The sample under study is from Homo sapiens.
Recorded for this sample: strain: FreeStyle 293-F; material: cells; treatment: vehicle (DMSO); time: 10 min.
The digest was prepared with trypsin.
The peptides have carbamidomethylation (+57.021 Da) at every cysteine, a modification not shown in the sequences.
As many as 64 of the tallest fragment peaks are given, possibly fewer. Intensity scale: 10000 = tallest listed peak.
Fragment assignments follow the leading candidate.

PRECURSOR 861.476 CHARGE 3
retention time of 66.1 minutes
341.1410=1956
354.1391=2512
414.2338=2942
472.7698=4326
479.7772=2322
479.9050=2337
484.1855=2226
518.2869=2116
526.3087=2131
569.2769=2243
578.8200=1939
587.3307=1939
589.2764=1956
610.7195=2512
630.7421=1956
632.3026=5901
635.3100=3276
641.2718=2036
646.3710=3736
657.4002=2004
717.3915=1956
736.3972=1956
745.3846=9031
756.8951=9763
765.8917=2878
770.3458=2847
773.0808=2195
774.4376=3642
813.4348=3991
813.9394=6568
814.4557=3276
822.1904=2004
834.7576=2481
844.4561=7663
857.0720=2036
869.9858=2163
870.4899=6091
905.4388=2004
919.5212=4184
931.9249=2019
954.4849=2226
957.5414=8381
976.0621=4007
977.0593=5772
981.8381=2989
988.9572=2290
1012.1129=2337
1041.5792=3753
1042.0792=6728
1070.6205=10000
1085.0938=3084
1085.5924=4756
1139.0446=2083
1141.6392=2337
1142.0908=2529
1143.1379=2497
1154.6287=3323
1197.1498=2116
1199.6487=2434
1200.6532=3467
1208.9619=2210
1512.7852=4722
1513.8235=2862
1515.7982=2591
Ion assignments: b4 at 414.2338 | y8^2 at 472.7698 | y4 at 518.2869 | b6 at 632.3026 | y5 at 646.3710 | a7 at 717.3915 | b7 at 745.3846 | y13^2 at 756.8951 | y6 at 774.4376 | y14^2 at 813.4348 | y14^2 13C at 813.9394 | b8 at 844.4561 | y15^2 at 869.9858 | y7-NH3 at 870.4899 | y16^2 at 919.5212 | b9 at 957.5414 | y17^2 at 976.0621 | y18^2 at 1041.5792 | y18^2 13C at 1042.0792 | b10 at 1070.6205 | y19^2 at 1085.0938 | y19^2 13C at 1085.5924 | y20^2 at 1141.6392 | y10-H2O at 1154.6287 | y13 at 1512.7852
First choice: GKDLSMIVLLPNEIDGLQKLEEK (very strong)
PTMs: none
Elemental formula: C114H196N28O37S
Bonds covered: 12 of 22
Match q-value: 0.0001
Precursor neutral mass: 2581.406 Da